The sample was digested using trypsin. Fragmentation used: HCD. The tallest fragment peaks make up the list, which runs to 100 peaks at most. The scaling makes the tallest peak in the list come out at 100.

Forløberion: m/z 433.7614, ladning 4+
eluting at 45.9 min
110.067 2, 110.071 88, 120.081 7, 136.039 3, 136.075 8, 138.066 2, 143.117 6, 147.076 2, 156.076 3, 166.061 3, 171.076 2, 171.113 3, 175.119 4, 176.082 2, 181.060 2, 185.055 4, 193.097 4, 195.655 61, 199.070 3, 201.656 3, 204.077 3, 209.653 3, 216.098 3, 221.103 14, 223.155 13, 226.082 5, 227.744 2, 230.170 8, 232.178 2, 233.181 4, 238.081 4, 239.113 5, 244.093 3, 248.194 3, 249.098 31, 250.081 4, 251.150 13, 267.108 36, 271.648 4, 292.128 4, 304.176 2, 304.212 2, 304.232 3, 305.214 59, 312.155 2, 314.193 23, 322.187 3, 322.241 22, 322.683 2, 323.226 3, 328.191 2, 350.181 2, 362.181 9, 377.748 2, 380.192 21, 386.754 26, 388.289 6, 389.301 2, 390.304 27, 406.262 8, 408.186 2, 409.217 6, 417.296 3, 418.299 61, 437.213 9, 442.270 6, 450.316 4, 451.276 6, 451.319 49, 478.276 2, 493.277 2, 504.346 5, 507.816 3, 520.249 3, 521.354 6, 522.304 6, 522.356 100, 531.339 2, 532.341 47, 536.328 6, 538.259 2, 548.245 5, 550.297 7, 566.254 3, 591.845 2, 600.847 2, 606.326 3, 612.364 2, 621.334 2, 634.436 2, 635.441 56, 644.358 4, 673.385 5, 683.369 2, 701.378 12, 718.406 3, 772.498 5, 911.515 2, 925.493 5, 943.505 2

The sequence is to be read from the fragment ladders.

Charge 4+ and m/z 433.7614 put the neutral mass of the precursor at 1731.016 Da.

y series from the C-terminal end, starting value H2O + H+ (19.018):
y1 451.319: +432.301 = K(+304.21)
y2 522.356: +71.037 = A
y3 635.441: +113.085 = L/I
y4 772.498: +137.057 = H
Delta mass, final y ion to intact peptide (MH+): 959.53 = a stretch that the mass alone does not identify

b series | from N-terminus | start H+ (1.007):
b1 418.299: +417.292 = L/I with the terminal +304.21
b2 532.341: +114.042 = N
b ion 718.406: +186.065 = a gap that fits W, or A + D, or E + G (order open)

From b 718.406, y 772.498 and the neutral mass: 242.13 = a gap that fits E + L/I (order open)

Reading, N- to C-terminus: (+304.21)-LN[186.065 Da][242.13 Da]HLAK(+304.21) (unresolved stretches are given as masses). L stands for leucine or isoleucine, which have the same mass.

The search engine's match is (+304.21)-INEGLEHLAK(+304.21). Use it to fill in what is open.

EG weighs 186.064, for the gap of 186.065.
LE weighs 242.127, for the gap of 242.13.
Whole peptide: calculated 1731.018 Da, measured 1731.016.

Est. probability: 99%
Assignments: 522.356: y2+; 110.071: imm H; 418.299: b1+; 305.214: whole tag; 635.441: y3+; 451.319: y1+; 532.341: b2+; 267.108: int. EH; 249.098: int. EH-H2O; 390.304: a1+; 386.754: y4++; 380.192: int. LEH; 251.150: int. HL; 223.155: int. HL-CO; 701.378: b4-NH3+; 362.181: int. LEH-H2O; 437.213: int. GLEH; 143.117: int. GL-CO; 536.328: y7++; 451.276: y5++; 442.270: y5-H2O++; 772.498: y4+; 504.346: a2+; 239.113: int. EH-CO; 226.082: int. NE-H2O; 644.358: b3-NH3+; 244.093: int. NE; 171.113: int. GL; 718.406: b4+; 507.816: y6++; 322.187: int. HLA; 216.098: int. NE-CO; 493.277: int. LEHL; 943.505: b6-NH3+; 600.847: y8++; 591.845: y8-H2O++